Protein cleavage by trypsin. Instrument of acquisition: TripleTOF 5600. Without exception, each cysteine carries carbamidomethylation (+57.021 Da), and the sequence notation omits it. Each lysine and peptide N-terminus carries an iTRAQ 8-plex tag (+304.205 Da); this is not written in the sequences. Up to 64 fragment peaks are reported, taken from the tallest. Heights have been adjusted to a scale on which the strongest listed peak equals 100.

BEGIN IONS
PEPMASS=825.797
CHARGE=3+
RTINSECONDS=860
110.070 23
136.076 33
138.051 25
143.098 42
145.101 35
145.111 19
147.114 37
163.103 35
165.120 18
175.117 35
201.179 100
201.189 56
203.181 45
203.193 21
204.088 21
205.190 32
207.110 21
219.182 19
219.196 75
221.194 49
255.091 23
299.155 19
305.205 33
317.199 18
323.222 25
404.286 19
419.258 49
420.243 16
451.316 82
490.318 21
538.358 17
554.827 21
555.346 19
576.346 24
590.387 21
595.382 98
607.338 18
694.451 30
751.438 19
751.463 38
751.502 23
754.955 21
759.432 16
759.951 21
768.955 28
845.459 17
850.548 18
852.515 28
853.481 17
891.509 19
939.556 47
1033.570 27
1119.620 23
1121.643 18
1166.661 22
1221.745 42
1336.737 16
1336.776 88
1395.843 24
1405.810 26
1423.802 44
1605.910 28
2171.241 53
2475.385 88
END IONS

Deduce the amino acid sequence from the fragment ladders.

The precursor has m/z 825.797 and charge 3+, which gives a neutral mass of 2474.369 Da.

y series, read from the C-terminus, beginning at water plus a proton (19.018):
y1 451.316: +432.298 = K(+304.21)
y2 538.358: +87.042 = S
y3 595.382: +57.024 = G
y4 694.451: +99.069 = V
y5 751.463: +57.012 = G
y6 852.515: +101.052 = T
y7 939.556: +87.041 = S
Step from the last y ion to MH+: 1535.82 = a stretch that the mass alone does not identify

b series from the N-terminal end, starting value H+ (1.007):
b1 419.258: +418.251 = N with the terminal +304.21
b(n) 1221.745: +802.487 = a stretch that the mass alone does not identify
b(n) 1336.776: +115.031 = D
b(n) 1423.802: +87.026 = S

b 1423.802 plus y 939.556 differs from the neutral mass plus two protons by 113.03 = L/I

Putting the steps together: N<gap 802.487>DSLSTGVGSK. This is not a full sequence. L is written for L/I.

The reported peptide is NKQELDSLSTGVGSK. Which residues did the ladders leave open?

802.487: K[+304.2054]QEL, 802.486 by calculation
The whole peptide comes to 2474.411 Da, against 2474.369 measured.

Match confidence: 0.99
Interpreted peaks: 595.382 (y3); 1336.776 (b6); 451.316 (y1); 419.258 (b1); 939.556 (y7); 1423.802 (b7); 1221.745 (b5); 751.463 (y5); 694.451 (y4); 852.515 (y6); 768.955 (b8++); 1605.910 (b9-H2O); 1405.810 (b7-H2O); 490.318 (b3++); 554.827 (b4++); 759.951 (b8-H2O++); 891.509 (b11++); 1121.643 (y9-H2O); 538.358 (y2)